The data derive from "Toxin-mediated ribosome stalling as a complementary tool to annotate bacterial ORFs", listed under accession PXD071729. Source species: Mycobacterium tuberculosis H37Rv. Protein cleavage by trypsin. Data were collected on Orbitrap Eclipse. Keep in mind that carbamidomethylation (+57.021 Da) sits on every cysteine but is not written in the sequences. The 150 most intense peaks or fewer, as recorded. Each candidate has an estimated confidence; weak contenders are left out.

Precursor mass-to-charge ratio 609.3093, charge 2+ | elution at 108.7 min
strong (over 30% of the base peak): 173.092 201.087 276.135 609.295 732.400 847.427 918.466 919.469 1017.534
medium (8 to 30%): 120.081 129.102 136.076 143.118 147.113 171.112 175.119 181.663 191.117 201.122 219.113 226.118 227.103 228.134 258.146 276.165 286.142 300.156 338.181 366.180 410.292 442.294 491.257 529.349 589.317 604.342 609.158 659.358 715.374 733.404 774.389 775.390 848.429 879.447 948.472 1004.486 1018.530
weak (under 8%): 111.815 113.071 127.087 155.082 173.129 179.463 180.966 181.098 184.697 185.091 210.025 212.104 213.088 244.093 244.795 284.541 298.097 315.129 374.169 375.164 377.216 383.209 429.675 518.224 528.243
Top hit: AEVADQINTTR (confidence 99%)
PTMs: none
Theoretical neutral mass: 1216.6048 Da
Precursor mass error: -0.6 ppm
Share of listed intensity explained: 54%
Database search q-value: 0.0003
From protein: Glycerol-3-phosphate dehydrogenase [NAD(P)+] 2 (gpsA2, P9WN77)
Protein positions: 38-48
Observed mass: 1216.604 Da
Marked peaks: 918.466 (y8), 201.087 (b2), 847.427 (y7), 173.092 (a2), 732.400 (y6), 919.469 (y8 iso1), 1017.534 (y9), 604.342 (y5), 491.257 (y4), 175.119 (y1), 300.156 (b3), 848.429 (y7 iso1), 1018.530 (y9 iso1), 228.134 (internal IN), 733.404 (y6 iso1), 715.374 (y6-NH3), 276.165 (y2), 286.142 (internal VAD), 171.112 (internal VA), 143.118 (internal VA-CO), 315.129 (internal ADQ), 377.216 (y3), 244.093 (internal DQ)